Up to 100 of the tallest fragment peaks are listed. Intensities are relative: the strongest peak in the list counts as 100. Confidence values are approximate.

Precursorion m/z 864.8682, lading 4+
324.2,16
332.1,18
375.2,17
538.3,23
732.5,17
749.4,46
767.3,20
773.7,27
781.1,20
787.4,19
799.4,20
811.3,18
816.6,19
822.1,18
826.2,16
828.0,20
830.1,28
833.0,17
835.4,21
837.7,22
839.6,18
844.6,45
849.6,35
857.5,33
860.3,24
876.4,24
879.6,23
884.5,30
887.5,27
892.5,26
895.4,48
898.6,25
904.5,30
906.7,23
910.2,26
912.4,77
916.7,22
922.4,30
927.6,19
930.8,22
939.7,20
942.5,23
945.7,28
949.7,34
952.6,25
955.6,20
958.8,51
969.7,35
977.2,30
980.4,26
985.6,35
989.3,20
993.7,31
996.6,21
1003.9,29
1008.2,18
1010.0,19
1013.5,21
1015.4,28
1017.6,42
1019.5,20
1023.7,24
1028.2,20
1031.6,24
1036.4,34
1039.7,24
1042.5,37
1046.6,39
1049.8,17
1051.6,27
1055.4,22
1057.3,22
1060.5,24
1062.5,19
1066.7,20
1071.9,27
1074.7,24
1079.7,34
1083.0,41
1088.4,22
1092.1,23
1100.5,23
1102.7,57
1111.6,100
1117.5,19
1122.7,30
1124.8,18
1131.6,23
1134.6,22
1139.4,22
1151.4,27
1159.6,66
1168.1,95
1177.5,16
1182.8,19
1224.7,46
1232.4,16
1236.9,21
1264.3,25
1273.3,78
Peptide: YC[Carbamidomethyl]LTPNYPIIGEDEDQYNHSHHNFYNSE
Posterior probability: 90%
Modified residues: carbamidomethylation on C2 | Chemical formula: C152H206N40O52S | Calculated mass: 3455.4425 Da | Precursor error: +0.3 ppm | Intensity explained: 25% | Backbone bonds with an ion: 11 of 27 | Taxon: Pogona vitticeps | Observed mass: 3455.444 Da
Fragment matches:
b2: 324.2
y3-NH3: 332.1
b4: 538.3
b6: 749.4
b22 3+ or b7-NH3: 895.4
y7: 910.2
b7: 912.4
b17 2+: 1036.4
y17 2+: 1083.0
y18 2+: 1111.6
b9: 1122.7
y9: 1134.6
y19 2+: 1168.1
y20 2+: 1224.7
y21 2+: 1273.3

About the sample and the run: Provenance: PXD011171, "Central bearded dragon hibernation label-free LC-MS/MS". The sample is from Pogona vitticeps. Digestion was done with trypsin. Acquired on Orbitrap Fusion Lumos. Fragment masses are of low resolution, good to about 0.5 m/z.